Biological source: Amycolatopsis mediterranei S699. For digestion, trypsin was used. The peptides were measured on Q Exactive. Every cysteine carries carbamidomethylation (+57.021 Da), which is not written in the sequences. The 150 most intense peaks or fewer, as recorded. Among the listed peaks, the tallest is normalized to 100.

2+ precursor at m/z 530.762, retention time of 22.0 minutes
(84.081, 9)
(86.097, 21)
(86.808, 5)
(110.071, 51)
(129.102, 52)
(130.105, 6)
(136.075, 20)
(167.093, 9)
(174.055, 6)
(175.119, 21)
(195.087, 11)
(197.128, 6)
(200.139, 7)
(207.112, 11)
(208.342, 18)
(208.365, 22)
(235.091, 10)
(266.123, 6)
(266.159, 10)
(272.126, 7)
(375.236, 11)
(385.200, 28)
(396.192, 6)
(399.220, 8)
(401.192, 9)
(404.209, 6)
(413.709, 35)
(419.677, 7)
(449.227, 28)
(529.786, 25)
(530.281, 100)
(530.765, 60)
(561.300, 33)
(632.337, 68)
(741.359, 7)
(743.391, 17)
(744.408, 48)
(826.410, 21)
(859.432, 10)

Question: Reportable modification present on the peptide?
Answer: No, none.

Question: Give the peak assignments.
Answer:
* 175.119 = y1 +R
* 375.236 = y3 +TV
* 561.300 = y5 +AD
* 632.337 = y6 +A
* 385.200 = y7^2+ +H
* 826.410 = y8 +G
* 413.709 = y8^2+
* 449.227 = y9^2+ +A
* 207.112 = a2
* 530.765 = precursor^2+
* 167.093 = internal GH-CO
* 195.087 = internal GH
* 266.123 = internal AGH
* 110.071 = imm. H
* 136.075 = imm. Y

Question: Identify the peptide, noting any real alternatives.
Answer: YAGHAADTVR [0.99]